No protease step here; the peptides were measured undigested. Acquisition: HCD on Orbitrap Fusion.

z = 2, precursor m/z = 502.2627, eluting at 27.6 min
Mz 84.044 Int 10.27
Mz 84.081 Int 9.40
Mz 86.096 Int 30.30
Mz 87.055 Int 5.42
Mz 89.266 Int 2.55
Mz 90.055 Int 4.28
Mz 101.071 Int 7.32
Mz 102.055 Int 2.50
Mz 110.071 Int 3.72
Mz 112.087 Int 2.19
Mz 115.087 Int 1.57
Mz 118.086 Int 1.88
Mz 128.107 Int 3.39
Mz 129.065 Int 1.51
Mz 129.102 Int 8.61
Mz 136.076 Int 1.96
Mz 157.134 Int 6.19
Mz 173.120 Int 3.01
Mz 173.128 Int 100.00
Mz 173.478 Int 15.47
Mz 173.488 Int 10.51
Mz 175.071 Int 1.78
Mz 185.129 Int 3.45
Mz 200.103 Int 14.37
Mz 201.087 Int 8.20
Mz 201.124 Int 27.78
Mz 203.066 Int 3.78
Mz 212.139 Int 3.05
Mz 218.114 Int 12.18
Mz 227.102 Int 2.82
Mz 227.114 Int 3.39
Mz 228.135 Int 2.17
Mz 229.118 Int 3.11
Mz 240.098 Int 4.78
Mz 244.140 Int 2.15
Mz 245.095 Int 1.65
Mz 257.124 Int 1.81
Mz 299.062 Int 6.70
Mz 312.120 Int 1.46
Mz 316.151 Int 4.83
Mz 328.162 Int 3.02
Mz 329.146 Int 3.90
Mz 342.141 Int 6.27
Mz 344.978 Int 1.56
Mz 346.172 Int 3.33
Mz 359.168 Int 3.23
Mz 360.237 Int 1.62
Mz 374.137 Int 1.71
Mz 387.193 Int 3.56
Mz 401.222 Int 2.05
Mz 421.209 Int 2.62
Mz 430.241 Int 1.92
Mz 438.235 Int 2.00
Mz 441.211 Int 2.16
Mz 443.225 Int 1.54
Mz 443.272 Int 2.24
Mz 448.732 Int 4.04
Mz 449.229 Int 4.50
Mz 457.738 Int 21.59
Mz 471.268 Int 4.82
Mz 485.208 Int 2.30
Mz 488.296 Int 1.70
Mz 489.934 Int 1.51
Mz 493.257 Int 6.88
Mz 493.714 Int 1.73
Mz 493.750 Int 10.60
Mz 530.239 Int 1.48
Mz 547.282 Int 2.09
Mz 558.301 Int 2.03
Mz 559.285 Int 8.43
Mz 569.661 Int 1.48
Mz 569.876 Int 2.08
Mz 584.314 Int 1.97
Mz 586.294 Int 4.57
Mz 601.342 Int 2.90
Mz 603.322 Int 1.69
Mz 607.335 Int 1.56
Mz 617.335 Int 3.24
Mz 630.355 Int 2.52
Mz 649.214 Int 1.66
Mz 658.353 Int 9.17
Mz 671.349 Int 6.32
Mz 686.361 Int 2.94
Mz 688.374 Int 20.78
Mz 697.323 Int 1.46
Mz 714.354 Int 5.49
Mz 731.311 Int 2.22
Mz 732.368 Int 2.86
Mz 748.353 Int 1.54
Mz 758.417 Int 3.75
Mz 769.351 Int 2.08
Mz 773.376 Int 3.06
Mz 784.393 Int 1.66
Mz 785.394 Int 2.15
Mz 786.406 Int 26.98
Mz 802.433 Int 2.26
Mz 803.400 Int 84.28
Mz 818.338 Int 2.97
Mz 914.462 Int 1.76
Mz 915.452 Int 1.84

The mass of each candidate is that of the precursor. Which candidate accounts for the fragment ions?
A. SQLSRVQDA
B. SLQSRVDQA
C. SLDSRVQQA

C fits best. Matched b and y fragment ions: 3 for A, 7 for B and 13 for C.

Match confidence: 99%
Interpreted peaks:
84.044	immonium Q-NH3
86.096	immonium L/I
90.055	y1
101.071	immonium Q
112.087	immonium R-NH3
173.128	a2
175.071	int(DS-CO)
200.103	y2-H2O
201.087	y2-NH3
201.124	b2
203.066	int(DS)
218.114	y2
228.135	int(VQ)
229.118	int(LD)
244.140	int(SR)
257.124	int(QQ)
316.151	b3
328.162	y3-H2O
329.146	y3-NH3
346.172	y3
359.168	int(DSR)
448.732	b8-H2O++
449.229	b8-NH3++
457.738	b8++
471.268	int(SRVQ)
493.257	parent-H2O++
493.750	parent-NH3++
559.285	b5
584.314	y5-NH3
601.342	y5
630.355	a6
658.353	b6
671.349	y6-NH3
688.374	y6
758.417	a7
785.394	y7-H2O
786.406	b7
803.400	y7
914.462	b8